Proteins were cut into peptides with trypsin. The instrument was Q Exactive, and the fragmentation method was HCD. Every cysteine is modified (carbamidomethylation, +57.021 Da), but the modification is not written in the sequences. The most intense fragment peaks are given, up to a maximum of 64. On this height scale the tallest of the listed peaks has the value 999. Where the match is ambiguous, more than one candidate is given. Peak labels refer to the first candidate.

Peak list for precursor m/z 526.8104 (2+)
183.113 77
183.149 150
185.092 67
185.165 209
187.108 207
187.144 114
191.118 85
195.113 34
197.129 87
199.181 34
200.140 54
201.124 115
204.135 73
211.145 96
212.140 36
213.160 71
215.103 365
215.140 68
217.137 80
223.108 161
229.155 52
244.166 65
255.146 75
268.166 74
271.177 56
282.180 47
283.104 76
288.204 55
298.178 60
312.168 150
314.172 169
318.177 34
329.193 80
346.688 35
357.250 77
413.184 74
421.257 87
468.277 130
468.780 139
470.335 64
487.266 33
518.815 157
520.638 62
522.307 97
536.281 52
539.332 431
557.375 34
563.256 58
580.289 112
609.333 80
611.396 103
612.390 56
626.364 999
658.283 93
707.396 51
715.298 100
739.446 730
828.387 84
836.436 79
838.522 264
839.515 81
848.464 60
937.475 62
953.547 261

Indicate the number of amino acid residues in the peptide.
It has 10 residues.

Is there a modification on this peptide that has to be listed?
The answer is no.

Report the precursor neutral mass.
Mass (neutral) 1051.606 Da, computed as (m/z − 1.00728) × 2.

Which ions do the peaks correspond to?
183.113 -> int(IS-H2O), 183.149 -> int(PL-CO), 185.092 -> int(SP), 185.165 -> int(VI-CO), 187.108 -> a2, 201.124 -> int(IS), 211.145 -> int(PL), 213.160 -> int(VI), 215.103 -> b2, 255.146 -> y2-NH3, 268.166 -> int(PLG), 298.178 -> int(ISP), 312.168 -> y3-NH3, 314.172 -> b3, 329.193 -> y3, 468.277 -> y9-H2O++, 468.780 -> y9-H2O++ isotope, 522.307 -> y5-NH3, 539.332 -> y5, 609.333 -> y6-NH3, 626.364 -> y6, 739.446 -> y7, 838.522 -> y8, 953.547 -> y9

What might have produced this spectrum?
VDVISPLGPR (prob. 99%)

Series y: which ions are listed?
y3, y5, y6, y7, y8 and y9.